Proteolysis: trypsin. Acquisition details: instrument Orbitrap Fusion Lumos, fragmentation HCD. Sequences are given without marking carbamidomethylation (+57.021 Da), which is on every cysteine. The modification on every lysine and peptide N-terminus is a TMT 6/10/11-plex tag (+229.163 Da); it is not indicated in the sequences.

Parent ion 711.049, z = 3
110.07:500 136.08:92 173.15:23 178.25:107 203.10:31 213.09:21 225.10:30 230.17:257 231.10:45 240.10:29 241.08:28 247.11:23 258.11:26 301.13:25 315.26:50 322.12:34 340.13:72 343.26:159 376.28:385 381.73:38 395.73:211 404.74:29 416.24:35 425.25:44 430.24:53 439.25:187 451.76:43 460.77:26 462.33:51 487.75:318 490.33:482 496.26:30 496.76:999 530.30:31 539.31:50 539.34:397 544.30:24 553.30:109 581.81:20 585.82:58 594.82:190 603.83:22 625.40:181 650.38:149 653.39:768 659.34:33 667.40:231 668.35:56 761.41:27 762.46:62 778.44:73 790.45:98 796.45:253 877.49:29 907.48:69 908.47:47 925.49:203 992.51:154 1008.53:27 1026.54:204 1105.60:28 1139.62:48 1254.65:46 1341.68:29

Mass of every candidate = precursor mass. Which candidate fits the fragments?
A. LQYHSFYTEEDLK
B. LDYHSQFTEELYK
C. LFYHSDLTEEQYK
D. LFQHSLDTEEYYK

Option C.

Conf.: 99%
Interpreted peaks: {"110.07": "immonium H", "136.08": "immonium Y", "203.10": "int(TE-CO)", "213.09": "int(TE-H2O)", "225.10": "int(HS)", "230.17": "cleaved tag", "231.10": "int(TE)", "240.10": "int(EQ-H2O)", "258.11": "int(EQ)", "301.13": "int(YH)", "315.26": "a1", "322.12": "int(HSD-H2O)", "340.13": "int(HSD)", "343.26": "b1", "376.28": "y1", "395.73": "b4++", "430.24": "b5-H2O++", "439.25": "b5++", "462.33": "a2", "487.75": "b6-H2O++", "490.33": "b2", "496.76": "b6++", "539.34": "y2", "544.30": "b7-H2O++", "553.30": "b7++", "594.82": "b8-H2O++", "603.83": "b8++", "625.40": "a3", "650.38": "y3-NH3", "653.39": "b3", "659.34": "b9-H2O++", "667.40": "y3", "668.35": "b9++", "762.46": "a4", "778.44": "y4-H2O", "790.45": "b4", "796.45": "y4", "877.49": "b5", "907.48": "y5-H2O", "908.47": "y5-NH3", "925.49": "y5", "992.51": "b6", "1008.53": "y6-H2O", "1026.54": "y6", "1105.60": "b7", "1139.62": "y7", "1254.65": "y8", "1341.68": "y9"}